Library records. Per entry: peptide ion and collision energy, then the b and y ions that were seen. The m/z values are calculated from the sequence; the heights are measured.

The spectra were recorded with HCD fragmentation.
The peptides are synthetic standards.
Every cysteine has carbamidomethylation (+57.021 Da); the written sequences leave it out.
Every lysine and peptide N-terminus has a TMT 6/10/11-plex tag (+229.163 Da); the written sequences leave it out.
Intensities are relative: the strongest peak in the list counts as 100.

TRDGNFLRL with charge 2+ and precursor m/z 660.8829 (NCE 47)
- 132.102 = 25.6 <y1>
- 288.203 = 69.2 <y2>
- 330.187 = 33.3 <b4²⁺>
- 331.218 = 46.1 <b1>
- 387.209 = 74.4 <b5²⁺>
- 401.287 = 25.6 <y3>
- 460.743 = 64.1 <b6²⁺>
- 487.319 = 64.1 <b2>
- 517.285 = 25.6 <b7²⁺>
- 548.355 = 30.8 <y4>
- 595.336 = 25.6 <b8²⁺>
- 602.346 = 33.3 <b3>
- 719.420 = 100.0 <y6>
- 773.410 = 56.4 <b5>
- 834.447 = 33.3 <y7>
- 1033.563 = 56.4 <b7>

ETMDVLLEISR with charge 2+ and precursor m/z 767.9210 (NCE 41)
- 175.119 = 46.0 <y1>
- 262.151 = 12.0 <y2>
- 359.213 = 31.0 <b1>
- 375.235 = 27.0 <y3>
- 460.260 = 15.0 <b2>
- 504.278 = 7.0 <y4>
- 591.301 = 8.0 <b3>
- 617.362 = 7.0 <y5>
- 706.328 = 100.0 <b4>
- 730.446 = 8.0 <y6>
- 805.396 = 68.0 <b5>
- 829.514 = 49.0 <y7>
- 918.480 = 51.0 <b6>
- 944.541 = 8.0 <y8>
- 1031.564 = 13.0 <b7>
- 1075.582 = 8.0 <y9>
- 1160.607 = 9.0 <b8>
- 1176.629 = 12.0 <y10>

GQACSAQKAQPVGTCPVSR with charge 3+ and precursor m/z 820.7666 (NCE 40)
- 175.119 = 50.0 <y1>
- 262.151 = 11.0 <y2>
- 287.192 = 16.0 <b1>
- 415.250 = 28.0 <b2>
- 458.272 = 26.0 <y4>
- 486.287 = 17.0 <b3>
- 618.303 = 18.0 <y5>
- 645.355 = 51.0 <b8²⁺>
- 646.318 = 16.0 <b4>
- 680.874 = 29.0 <b9²⁺>
- 719.350 = 4.0 <y6>
- 733.350 = 20.0 <b5>
- 744.903 = 67.0 <b10²⁺>
- 764.927 = 10.0 <y12²⁺>
- 776.372 = 37.0 <y7>
- 793.430 = 9.0 <b11²⁺>
- 804.387 = 22.0 <b6>
- 842.964 = 10.0 <b12²⁺>
- 871.475 = 6.0 <b13²⁺>
- 875.440 = 17.0 <y8>
- 907.991 = 4.0 <y15²⁺>
- 921.998 = 5.0 <b14²⁺>
- 932.446 = 23.0 <b7>
- 972.493 = 100.0 <y9>
- 988.006 = 11.0 <y16²⁺>
- 1023.525 = 5.0 <y17²⁺>
- 1100.552 = 20.0 <y10>
- 1143.590 = 15.0 <b18²⁺>
- 1171.589 = 36.0 <y11>
- 1528.847 = 5.0 <y12>

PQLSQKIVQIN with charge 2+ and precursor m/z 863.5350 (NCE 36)
- 133.061 = 4.0 <y1>
- 246.145 = 3.0 <y2>
- 374.203 = 1.0 <y3>
- 455.282 = 16.0 <b2>
- 568.366 = 10.0 <b3>
- 570.861 = 38.0 <b6²⁺>
- 627.403 = 56.0 <b7²⁺>
- 655.398 = 7.0 <b4>
- 676.937 = 66.0 <b8²⁺>
- 740.966 = 100.0 <b9²⁺>
- 797.508 = 28.0 <b10²⁺>
- 943.614 = 2.0 <y6>
- 1071.672 = 2.0 <y7>
- 1140.714 = 4.0 <b6>
- 1158.704 = 3.0 <y8>
- 1253.798 = 3.0 <b7>
- 1271.788 = 1.0 <y9>
- 1352.867 = 1.0 <b8>

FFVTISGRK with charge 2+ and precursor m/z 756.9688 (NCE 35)
- 376.276 = 87.0 <y1>
- 377.239 = 100.0 <b1>
- 495.319 = 4.0 <y7²⁺>
- 524.307 = 81.0 <b2>
- 568.853 = 9.0 <y8²⁺>
- 569.335 = 15.0 <b8²⁺>
- 589.398 = 11.0 <y3>
- 623.375 = 48.0 <b3>
- 676.430 = 27.0 <y4>
- 724.423 = 46.0 <b4>
- 789.514 = 18.0 <y5>
- 837.507 = 16.0 <b5>
- 890.562 = 40.0 <y6>
- 924.539 = 7.0 <b6>
- 981.561 = 4.0 <b7>
- 989.630 = 27.0 <y7>
- 1136.699 = 43.0 <y8>

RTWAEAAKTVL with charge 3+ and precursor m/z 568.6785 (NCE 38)
- 132.102 = 16.1 <y1>
- 193.639 = 9.7 <b1²⁺>
- 231.170 = 16.1 <y2>
- 244.163 = 12.9 <b2²⁺>
- 337.203 = 9.7 <b3²⁺>
- 372.721 = 12.9 <b4²⁺>
- 386.271 = 6.4 <b1>
- 437.243 = 100.0 <b5²⁺>
- 472.761 = 35.5 <b6²⁺>
- 487.319 = 6.4 <b2>
- 508.280 = 25.8 <b7²⁺>
- 516.319 = 29.0 <y8²⁺>
- 609.358 = 9.7 <y9²⁺>
- 659.882 = 12.9 <y10²⁺>
- 673.398 = 12.9 <b3>
- 686.909 = 48.4 <b8²⁺>
- 689.476 = 32.3 <y4>
- 737.433 = 35.5 <b9²⁺>
- 744.435 = 6.4 <b4>
- 760.513 = 25.8 <y5>
- 786.967 = 3.2 <b10²⁺>
- 831.550 = 29.0 <y6>
- 873.478 = 16.1 <b5>
- 944.515 = 9.7 <b6>
- 960.593 = 9.7 <y7>
- 1015.552 = 12.9 <b7>
- 1217.709 = 3.2 <y9>

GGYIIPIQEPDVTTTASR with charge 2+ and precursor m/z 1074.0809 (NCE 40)
- 175.119 = 13.0 <y1>
- 262.151 = 3.0 <y2>
- 287.192 = 7.0 <b1>
- 333.188 = 4.0 <y3>
- 344.213 = 22.0 <b2>
- 434.236 = 5.0 <y4>
- 507.276 = 100.0 <b3>
- 535.283 = 4.0 <y5>
- 620.361 = 79.0 <b4>
- 636.331 = 5.0 <y6>
- 733.445 = 35.0 <b5>
- 735.400 = 38.0 <y7>
- 830.497 = 1.0 <b6>
- 850.427 = 2.0 <y8>
- 943.581 = 3.0 <b7>
- 947.479 = 27.0 <y9>
- 1071.640 = 2.0 <b8>
- 1076.522 = 3.0 <y10>
- 1200.683 = 3.0 <b9>
- 1204.580 = 4.0 <y11>
- 1317.664 = 3.0 <y12>
- 1414.717 = 35.0 <y13>
- 1527.801 = 5.0 <y14>
- 1640.885 = 2.0 <y15>

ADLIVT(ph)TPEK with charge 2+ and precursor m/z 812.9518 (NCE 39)
- 301.207 = 17.0 <b1>
- 376.276 = 39.0 <y1>
- 416.234 = 100.0 <b2>
- 505.318 = 3.0 <y2>
- 529.318 = 61.0 <b3>
- 602.371 = 45.0 <y3>
- 642.402 = 43.0 <b4>
- 703.419 = 14.0 <y4>
- 741.471 = 13.0 <b5>

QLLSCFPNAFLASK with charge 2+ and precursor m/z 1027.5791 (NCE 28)
- 358.229 = 71.0 <b1>
- 376.276 = 41.0 <y1>
- 463.308 = 59.0 <y2>
- 471.313 = 73.0 <b2>
- 534.345 = 51.0 <y3>
- 538.819 = 2.0 <y8²⁺>
- 584.397 = 100.0 <b3>
- 612.353 = 1.0 <y9²⁺>
- 647.429 = 29.0 <y4>
- 671.429 = 38.0 <b4>
- 794.497 = 20.0 <y5>
- 831.460 = 35.0 <b5>
- 848.968 = 3.0 <y13²⁺>
- 865.534 = 9.0 <y6>
- 978.528 = 58.0 <b6>
- 1076.630 = 65.0 <y8>
- 1189.624 = 4.0 <b8>
- 1223.699 = 14.0 <y9>
- 1260.661 = 5.0 <b9>
- 1383.729 = 8.0 <y10>
- 1407.729 = 5.0 <b10>
- 1470.761 = 16.0 <y11>
- 1520.813 = 4.0 <b11>
- 1583.845 = 5.0 <y12>
- 1591.850 = 2.0 <b12>
- 1678.882 = 2.0 <b13>
- 1696.929 = 4.0 <y13>

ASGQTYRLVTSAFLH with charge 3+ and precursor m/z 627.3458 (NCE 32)
- 156.077 = 100.0 <y1>
- 269.161 = 14.0 <y2>
- 301.207 = 1.0 <b1>
- 416.229 = 2.0 <y3>
- 497.269 = 2.0 <b7²⁺>
- 573.319 = 2.0 <b4>
- 574.298 = 1.0 <y5>
- 603.346 = 3.0 <b9²⁺>
- 603.835 = 2.0 <y10²⁺>
- 653.869 = 2.0 <b10²⁺>
- 654.359 = 1.0 <y11²⁺>
- 674.367 = 1.0 <b5>
- 675.346 = 2.0 <y6>
- 697.385 = 8.0 <b11²⁺>
- 732.904 = 43.0 <b12²⁺>
- 806.438 = 77.0 <b13²⁺>
- 862.980 = 48.0 <b14²⁺>
- 1611.869 = 1.0 <b13>

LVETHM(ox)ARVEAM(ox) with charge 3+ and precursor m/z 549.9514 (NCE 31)
- 166.053 = 47.6 <y1>
- 237.090 = 23.8 <y2>
- 343.254 = 14.3 <b1>
- 405.240 = 61.9 <b5²⁺>
- 442.323 = 19.0 <b2>
- 478.757 = 14.3 <b6²⁺>
- 488.721 = 14.3 <y8²⁺>
- 514.276 = 14.3 <b7²⁺>
- 539.244 = 19.0 <y9²⁺>
- 571.365 = 100.0 <b3>
- 592.326 = 9.5 <b8²⁺>
- 621.302 = 9.5 <y5>
- 672.413 = 71.4 <b4>
- 692.340 = 33.3 <y6>
- 706.382 = 33.3 <b10²⁺>
- 741.900 = 23.8 <b11²⁺>
- 839.375 = 23.8 <y7>

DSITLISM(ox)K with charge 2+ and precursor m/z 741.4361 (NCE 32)
- 345.197 = 49.0 <b1>
- 376.276 = 30.0 <y1>
- 432.229 = 39.0 <b2>
- 523.311 = 8.0 <y2>
- 545.313 = 63.0 <b3>
- 610.343 = 49.0 <y3>
- 646.361 = 61.0 <b4>
- 723.427 = 36.0 <y4>
- 759.445 = 100.0 <b5>
- 836.511 = 19.0 <y5>
- 872.529 = 95.0 <b6>
- 937.559 = 33.0 <y6>
- 959.561 = 28.0 <b7>
- 1050.643 = 10.0 <y7>
- 1106.596 = 3.0 <b8>
- 1137.675 = 17.0 <y8>

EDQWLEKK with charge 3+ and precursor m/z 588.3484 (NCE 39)
- 359.213 = 28.6 <b1>
- 367.270 = 28.6 <y2²⁺>
- 376.276 = 64.3 <y1>
- 431.792 = 14.3 <y3²⁺>
- 474.240 = 100.0 <b2>
- 488.334 = 21.4 <y4²⁺>
- 581.373 = 28.6 <y5²⁺>
- 602.298 = 35.7 <b3>
- 645.403 = 50.0 <y6²⁺>
- 694.385 = 21.4 <b7²⁺>
- 702.916 = 28.6 <y7²⁺>
- 733.534 = 7.1 <y2>
- 788.378 = 21.4 <b4>
- 862.576 = 14.3 <y3>
- 901.462 = 14.3 <b5>
- 1030.504 = 14.3 <b6>

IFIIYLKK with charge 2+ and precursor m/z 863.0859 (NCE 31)
- 343.254 = 100.0 <b1>
- 376.276 = 77.0 <y1>
- 490.323 = 60.0 <b2>
- 603.407 = 87.0 <b3>
- 675.452 = 16.0 <b7²⁺>
- 691.962 = 35.0 <y7²⁺>
- 716.491 = 66.0 <b4>
- 733.534 = 42.0 <y2>
- 846.618 = 36.0 <y3>
- 879.554 = 32.0 <b5>
- 992.638 = 23.0 <b6>
- 1009.681 = 87.0 <y4>
- 1122.765 = 87.0 <y5>
- 1235.849 = 26.0 <y6>
- 1349.896 = 29.0 <b7>
- 1382.918 = 94.0 <y7>